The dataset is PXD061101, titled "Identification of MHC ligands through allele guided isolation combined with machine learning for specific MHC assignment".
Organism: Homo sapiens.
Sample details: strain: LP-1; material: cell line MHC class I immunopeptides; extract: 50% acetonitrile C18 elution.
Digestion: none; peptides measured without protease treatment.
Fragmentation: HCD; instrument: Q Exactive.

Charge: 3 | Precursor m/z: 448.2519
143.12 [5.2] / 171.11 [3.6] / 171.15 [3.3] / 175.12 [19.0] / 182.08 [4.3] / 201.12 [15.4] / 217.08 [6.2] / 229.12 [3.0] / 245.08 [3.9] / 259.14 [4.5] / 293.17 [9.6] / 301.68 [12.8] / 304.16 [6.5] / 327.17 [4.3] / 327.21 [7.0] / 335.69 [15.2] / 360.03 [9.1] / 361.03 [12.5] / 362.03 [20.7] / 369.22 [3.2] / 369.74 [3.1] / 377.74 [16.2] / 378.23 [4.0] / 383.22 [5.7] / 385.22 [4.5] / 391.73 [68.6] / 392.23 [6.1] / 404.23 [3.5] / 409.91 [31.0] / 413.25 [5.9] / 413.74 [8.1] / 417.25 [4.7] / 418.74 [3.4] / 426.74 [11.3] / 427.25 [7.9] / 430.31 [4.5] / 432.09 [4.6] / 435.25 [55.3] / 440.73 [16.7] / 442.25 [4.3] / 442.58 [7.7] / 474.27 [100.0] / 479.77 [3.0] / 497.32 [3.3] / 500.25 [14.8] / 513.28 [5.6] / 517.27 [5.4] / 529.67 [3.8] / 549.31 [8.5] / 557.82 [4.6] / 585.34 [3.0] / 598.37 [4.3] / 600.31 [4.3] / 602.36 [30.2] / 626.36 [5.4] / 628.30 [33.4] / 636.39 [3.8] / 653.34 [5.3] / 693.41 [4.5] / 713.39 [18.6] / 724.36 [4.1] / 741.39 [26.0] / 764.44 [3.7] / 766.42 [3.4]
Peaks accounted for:
143.12 internal-GI-CO
171.11 internal-GI
175.12 y1
201.12 a2
229.12 b2
293.17 y5-NH3++
301.68 y5++
304.16 y2
385.22 b3
409.91 y10+++
413.25 y7-H2O++
413.74 y7-NH3++
417.25 y3
426.74 b7-NH3++
442.25 parent-H2O+++
442.58 parent-NH3+++
474.27 y4
479.77 y8++
500.25 b4
513.28 internal-LRDQ
549.31 y9-NH3++
557.82 y9++
585.34 y5-NH3
600.31 a5
602.36 y5
628.30 b5
713.39 a6
724.36 b6-NH3
741.39 b6
Plausible peptides:
#1 DLRDQLKGIER | 0.99
PTMs: none; Elemental formula: C56H99N19O19; Monoisotopic mass: 1341.7365 Da; Matched intensity: 55%; Protein match: G/T mismatch-specific thymine DNA glycosylase (TDG, Q13569); Position in protein: 294-304; Order not fixed by the main ion series: none